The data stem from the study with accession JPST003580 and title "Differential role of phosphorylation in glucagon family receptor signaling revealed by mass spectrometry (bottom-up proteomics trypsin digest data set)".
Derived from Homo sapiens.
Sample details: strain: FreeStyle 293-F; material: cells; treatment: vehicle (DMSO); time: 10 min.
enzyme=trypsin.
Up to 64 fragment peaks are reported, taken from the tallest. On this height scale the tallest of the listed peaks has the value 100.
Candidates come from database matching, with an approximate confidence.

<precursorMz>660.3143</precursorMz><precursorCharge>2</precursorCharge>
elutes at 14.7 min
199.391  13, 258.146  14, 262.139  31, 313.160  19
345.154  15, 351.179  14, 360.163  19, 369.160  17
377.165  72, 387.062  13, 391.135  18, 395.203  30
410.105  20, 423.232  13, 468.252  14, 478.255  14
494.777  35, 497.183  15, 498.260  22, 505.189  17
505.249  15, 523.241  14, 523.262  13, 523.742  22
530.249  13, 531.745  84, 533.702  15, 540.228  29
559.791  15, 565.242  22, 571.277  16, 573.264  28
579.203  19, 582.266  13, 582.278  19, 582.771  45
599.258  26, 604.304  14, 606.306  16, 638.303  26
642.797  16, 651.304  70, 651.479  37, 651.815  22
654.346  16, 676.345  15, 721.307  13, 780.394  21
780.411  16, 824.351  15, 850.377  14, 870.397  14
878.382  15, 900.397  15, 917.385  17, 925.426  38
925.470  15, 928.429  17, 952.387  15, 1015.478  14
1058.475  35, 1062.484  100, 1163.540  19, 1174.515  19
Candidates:
* (+57.02)-VTHTGQVYDDK (0.70)
Annotation:
- 258.15: b2
- 262.14: y2
- 377.17: y3
- 395.20: b3
- 523.24: y9-NH3++
- 531.75: y9++
- 540.23: y4
- 573.26: y10-H2O++
- 582.27: y10++
- 651.30: precursor-H2O++
- 780.39: b7
- 925.43: y8
- 1058.48: b9
- 1062.48: y9
- 1163.54: y10